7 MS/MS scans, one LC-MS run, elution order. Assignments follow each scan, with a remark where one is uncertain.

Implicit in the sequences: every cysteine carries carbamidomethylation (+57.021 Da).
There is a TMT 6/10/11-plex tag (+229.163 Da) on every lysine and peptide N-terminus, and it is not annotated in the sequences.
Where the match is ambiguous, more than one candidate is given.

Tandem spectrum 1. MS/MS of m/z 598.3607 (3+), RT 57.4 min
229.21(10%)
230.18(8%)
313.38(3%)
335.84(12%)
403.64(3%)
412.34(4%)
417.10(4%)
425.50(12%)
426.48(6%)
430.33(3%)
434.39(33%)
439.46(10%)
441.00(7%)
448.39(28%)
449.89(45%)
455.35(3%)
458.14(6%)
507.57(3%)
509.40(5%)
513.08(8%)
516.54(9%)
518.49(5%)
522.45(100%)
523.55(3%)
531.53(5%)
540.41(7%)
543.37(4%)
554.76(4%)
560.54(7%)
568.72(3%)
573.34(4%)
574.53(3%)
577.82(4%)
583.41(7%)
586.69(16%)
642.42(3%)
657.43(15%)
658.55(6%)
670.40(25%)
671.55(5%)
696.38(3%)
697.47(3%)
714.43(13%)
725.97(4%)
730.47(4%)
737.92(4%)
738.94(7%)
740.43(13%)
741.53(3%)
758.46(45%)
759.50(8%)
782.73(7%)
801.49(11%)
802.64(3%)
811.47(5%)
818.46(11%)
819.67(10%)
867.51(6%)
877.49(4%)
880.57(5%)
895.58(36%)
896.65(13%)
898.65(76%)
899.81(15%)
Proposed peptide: LSINTHPSQKPL
ID confidence: almost certain
What each peak is: 229.21 -> y2, 412.34 -> b2-H2O, 430.33 -> b2, 439.46 -> b6-H2O 2+, 448.39 -> b6 2+, 449.89 -> y6 2+, 518.49 -> y7 2+, 522.45 -> b10 3+, 540.41 -> b8 2+, 543.37 -> b3, 657.43 -> b4, 658.55 -> b4 isotope, 714.43 -> y4, 725.97 -> y11 2+, 740.43 -> b5-H2O, 758.46 -> b5, 759.50 -> b5 isotope, 801.49 -> y5, 802.64 -> y5 isotope, 877.49 -> b6-H2O, 895.58 -> b6, 896.65 -> b6 isotope, 898.65 -> y6, 899.81 -> y6 isotope

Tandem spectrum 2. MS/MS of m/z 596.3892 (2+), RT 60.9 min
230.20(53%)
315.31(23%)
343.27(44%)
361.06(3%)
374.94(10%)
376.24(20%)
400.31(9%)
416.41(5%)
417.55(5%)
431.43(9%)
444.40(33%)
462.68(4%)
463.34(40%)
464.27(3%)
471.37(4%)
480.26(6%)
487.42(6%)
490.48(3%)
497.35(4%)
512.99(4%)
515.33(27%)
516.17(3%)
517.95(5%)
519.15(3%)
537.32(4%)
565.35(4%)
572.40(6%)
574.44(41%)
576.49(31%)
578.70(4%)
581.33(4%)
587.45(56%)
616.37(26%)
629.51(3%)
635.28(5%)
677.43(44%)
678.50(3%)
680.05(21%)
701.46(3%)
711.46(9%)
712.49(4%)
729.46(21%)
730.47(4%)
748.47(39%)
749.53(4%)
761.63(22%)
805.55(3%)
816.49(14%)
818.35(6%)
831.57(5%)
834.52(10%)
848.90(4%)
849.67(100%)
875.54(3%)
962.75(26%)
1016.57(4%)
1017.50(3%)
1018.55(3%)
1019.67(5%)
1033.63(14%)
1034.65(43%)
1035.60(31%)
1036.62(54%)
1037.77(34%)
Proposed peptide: LTATLSK
ID confidence: almost certain
What each peak is: 315.31 -> a1, 343.27 -> b1, 374.94 -> y5 2+, 376.24 -> y1, 444.40 -> b2, 463.34 -> y2, 464.27 -> y2 isotope, 487.42 -> a3, 497.35 -> b3-H2O, 515.33 -> b3, 516.17 -> b3 isotope, 576.49 -> y3, 587.45 -> p-H2O 2+, 616.37 -> b4, 677.43 -> y4, 678.50 -> y4 isotope, 701.46 -> a5, 711.46 -> b5-H2O, 712.49 -> b5-H2O isotope, 729.46 -> b5, 748.47 -> y5, 749.53 -> y5 isotope, 816.49 -> b6, 831.57 -> y6-H2O, 849.67 -> y6

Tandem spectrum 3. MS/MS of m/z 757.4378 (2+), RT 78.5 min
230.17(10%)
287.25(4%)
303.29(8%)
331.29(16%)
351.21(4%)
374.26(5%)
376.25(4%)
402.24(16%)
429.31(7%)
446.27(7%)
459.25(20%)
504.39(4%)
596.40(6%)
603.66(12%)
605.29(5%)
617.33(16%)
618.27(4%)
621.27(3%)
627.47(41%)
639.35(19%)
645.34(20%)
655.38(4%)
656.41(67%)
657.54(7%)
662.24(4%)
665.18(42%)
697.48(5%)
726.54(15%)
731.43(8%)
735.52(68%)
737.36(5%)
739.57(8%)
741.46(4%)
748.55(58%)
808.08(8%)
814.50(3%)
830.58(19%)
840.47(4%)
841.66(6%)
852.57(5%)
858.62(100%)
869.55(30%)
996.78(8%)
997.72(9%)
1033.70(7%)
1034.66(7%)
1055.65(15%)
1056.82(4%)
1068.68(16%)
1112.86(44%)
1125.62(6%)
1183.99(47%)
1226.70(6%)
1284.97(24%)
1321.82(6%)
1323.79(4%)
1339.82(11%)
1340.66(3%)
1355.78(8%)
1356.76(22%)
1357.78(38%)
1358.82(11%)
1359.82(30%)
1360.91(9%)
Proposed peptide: TAGWNVPIGTLR
ID confidence: almost certain
What each peak is: 303.29 -> a1, 331.29 -> b1, 374.26 -> a2, 402.24 -> b2, 429.31 -> y4-NH3, 446.27 -> y4, 459.25 -> b3, 617.33 -> a4, 627.47 -> b4-H2O, 639.35 -> y6-NH3, 645.34 -> b4, 656.41 -> y6, 657.54 -> y6 isotope, 731.43 -> a5, 741.46 -> b5-H2O, 748.55 -> p-H2O 2+, 830.58 -> a6, 840.47 -> b6-H2O, 841.66 -> b6-NH3, 852.57 -> y8-NH3, 858.62 -> b6, 869.55 -> y8, 1055.65 -> y9, 1056.82 -> y9 isotope, 1068.68 -> b8, 1112.86 -> y10, 1125.62 -> b9, 1183.99 -> y11, 1226.70 -> b10, 1321.82 -> b11-H2O, 1339.82 -> b11, 1340.66 -> b11 isotope

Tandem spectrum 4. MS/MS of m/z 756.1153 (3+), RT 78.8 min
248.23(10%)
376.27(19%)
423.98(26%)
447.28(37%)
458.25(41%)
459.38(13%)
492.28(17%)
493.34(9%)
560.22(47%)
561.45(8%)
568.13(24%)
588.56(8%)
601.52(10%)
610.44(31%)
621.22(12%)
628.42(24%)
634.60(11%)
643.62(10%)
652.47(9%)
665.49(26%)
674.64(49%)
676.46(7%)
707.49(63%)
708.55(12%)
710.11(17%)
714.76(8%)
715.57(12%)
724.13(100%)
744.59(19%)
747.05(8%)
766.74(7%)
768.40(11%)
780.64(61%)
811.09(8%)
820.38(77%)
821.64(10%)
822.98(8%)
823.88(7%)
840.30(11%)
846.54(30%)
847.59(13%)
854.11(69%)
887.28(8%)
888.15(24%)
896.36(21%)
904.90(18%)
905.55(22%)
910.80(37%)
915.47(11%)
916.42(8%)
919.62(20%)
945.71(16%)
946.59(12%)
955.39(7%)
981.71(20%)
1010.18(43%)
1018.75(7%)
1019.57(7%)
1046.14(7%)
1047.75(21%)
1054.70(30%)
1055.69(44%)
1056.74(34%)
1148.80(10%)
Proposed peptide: IN[+0.9840]GIPQQHTQVLFIAK
ID confidence: highly likely
What each peak is: 376.27 -> y1, 447.28 -> y2, 458.25 -> b2, 459.38 -> b2 isotope, 560.22 -> b8 2+ or y3, 601.52 -> b9-H2O 2+, 610.44 -> b9 2+, 628.42 -> b4, 643.62 -> y9 2+, 665.49 -> b10-H2O 2+, 674.64 -> b10 2+, 707.49 -> y4, 708.55 -> y4 isotope, 724.13 -> b11 2+, 780.64 -> b12 2+, 811.09 -> y12-H2O 2+, 820.38 -> y12 2+ or y5, 854.11 -> b13 2+, 904.90 -> y14 2+, 910.80 -> b14 2+, 919.62 -> y6, 1047.75 -> y7, 1148.80 -> y8

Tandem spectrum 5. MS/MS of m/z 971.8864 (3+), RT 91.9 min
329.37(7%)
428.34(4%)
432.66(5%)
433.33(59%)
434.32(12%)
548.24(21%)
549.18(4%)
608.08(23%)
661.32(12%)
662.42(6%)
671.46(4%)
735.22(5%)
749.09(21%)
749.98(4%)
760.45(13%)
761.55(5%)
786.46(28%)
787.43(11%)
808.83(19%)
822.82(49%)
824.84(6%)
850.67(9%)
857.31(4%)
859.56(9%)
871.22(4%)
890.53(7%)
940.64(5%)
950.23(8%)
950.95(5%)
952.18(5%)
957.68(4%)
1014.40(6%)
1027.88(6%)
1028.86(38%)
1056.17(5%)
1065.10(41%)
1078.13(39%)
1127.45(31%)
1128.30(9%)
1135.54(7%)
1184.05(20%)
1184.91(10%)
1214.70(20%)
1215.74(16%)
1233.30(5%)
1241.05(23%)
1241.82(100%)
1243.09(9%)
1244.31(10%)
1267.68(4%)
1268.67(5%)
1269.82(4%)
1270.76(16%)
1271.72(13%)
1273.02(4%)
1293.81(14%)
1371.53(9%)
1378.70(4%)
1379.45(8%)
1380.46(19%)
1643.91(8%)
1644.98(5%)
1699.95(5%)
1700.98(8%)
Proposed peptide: VVGGEDAKPGQFPWQVVLN[+0.9840]GK
ID confidence: almost certain
What each peak is: 329.37 -> b1, 428.34 -> b2, 433.33 -> y2, 434.32 -> y2 isotope, 548.24 -> y3, 549.18 -> y3 isotope, 608.08 -> b8 2+, 661.32 -> y4, 662.42 -> y4 isotope, 671.46 -> b5, 749.09 -> b11 2+, 760.45 -> y5, 761.55 -> y5 isotope, 786.46 -> b6, 787.43 -> b6 isotope, 822.82 -> b12 2+, 850.67 -> y13 2+, 857.31 -> b7, 859.56 -> y6, 871.22 -> b13 2+, 1028.86 -> y14 2+, 1065.10 -> y15 2+, 1127.45 -> b17 2+, 1184.05 -> b18 2+, 1214.70 -> b8, 1215.74 -> b8 isotope, 1241.05 -> b19 2+, 1270.76 -> y9, 1271.72 -> y9 isotope, 1643.91 -> b12, 1644.98 -> b12 isotope, 1699.95 -> y13

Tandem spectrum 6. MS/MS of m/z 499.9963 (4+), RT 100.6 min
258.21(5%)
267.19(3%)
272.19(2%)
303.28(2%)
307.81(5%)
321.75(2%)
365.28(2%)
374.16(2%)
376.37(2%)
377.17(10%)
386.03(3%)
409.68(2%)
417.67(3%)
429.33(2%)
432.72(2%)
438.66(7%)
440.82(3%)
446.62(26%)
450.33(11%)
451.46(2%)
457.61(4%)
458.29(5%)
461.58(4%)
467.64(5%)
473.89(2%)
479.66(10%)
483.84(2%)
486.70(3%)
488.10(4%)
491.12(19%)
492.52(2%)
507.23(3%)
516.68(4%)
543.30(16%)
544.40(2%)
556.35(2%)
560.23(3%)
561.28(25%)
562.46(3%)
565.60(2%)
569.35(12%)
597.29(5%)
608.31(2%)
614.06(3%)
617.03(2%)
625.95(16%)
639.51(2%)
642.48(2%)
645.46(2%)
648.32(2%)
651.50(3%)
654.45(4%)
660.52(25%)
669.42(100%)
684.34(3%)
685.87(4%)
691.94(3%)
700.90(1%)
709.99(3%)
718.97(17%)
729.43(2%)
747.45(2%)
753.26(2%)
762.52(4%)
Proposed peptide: FPSVSLQEASSFFQR + a calcium ion in place of two protons (+37.947 Da) (site open)
ID confidence: highly likely
What each peak is: 377.17 -> b1, 450.33 -> y3, 451.46 -> y3 isotope, 543.30 -> b3-H2O, 544.40 -> b3-H2O isotope, 561.28 -> b3, 562.46 -> b3 isotope, 569.35 -> y9 2+ or b8-H2O 2+, 597.29 -> y4, 625.95 -> y10 2+, 669.42 -> y11 2+, 684.34 -> y5, 718.97 -> y12 2+

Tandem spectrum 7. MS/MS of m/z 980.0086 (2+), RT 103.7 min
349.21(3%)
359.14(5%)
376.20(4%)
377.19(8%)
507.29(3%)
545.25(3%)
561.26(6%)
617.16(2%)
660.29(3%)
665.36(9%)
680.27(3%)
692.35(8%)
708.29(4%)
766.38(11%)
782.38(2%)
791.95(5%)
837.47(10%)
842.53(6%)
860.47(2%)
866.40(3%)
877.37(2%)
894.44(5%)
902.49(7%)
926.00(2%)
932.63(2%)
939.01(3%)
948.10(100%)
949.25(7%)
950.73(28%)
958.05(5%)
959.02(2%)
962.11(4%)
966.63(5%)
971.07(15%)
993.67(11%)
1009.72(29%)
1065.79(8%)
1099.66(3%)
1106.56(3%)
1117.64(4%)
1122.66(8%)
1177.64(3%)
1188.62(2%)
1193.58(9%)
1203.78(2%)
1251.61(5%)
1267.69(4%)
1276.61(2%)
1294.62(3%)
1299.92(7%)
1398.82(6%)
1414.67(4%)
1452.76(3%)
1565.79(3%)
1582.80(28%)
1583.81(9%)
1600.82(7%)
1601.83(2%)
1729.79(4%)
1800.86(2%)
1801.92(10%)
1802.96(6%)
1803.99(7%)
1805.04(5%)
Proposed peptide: EWFW[+15.9949]DLATGTMK
ID confidence: about even
Other contenders: EW[+15.9949]FWDLATGTMK - less likely
Too few site-determining ions to place the modification firmly.
What each peak is under the best match: 359.14 -> b1, 376.20 -> y1, 507.29 -> y2, 545.25 -> b2, 665.36 -> y4, 692.35 -> b3, 766.38 -> y5, 837.47 -> y6, 866.40 -> a4, 894.44 -> b4, 932.63 -> y7-H2O, 950.73 -> y7, 971.07 -> p-H2O 2+, 1009.72 -> b5, 1065.79 -> y8, 1122.66 -> b6, 1193.58 -> b7, 1267.69 -> y9, 1276.61 -> b8-H2O, 1294.62 -> b8, 1414.67 -> y10, 1452.76 -> b10, 1565.79 -> b11-H2O, 1582.80 -> y11-H2O, 1600.82 -> y11, 1601.83 -> y11 isotope

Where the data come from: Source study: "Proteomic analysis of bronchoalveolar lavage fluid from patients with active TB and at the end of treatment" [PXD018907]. Sample organism: Homo sapiens. Recorded for this sample: material: bronchoalveolar lavage fluid supernatant; mixed groups: active TB pretreatment and end of treatment in one TMT set; extract: albumin and IgG depleted, C18 StageTip fractionated peptides; fraction: fraction 8. The protease used was trypsin. Spectra were recorded on Orbitrap Fusion Lumos using CID fragmentation. Fragments were measured at unit resolution, so match them within 0.5 m/z.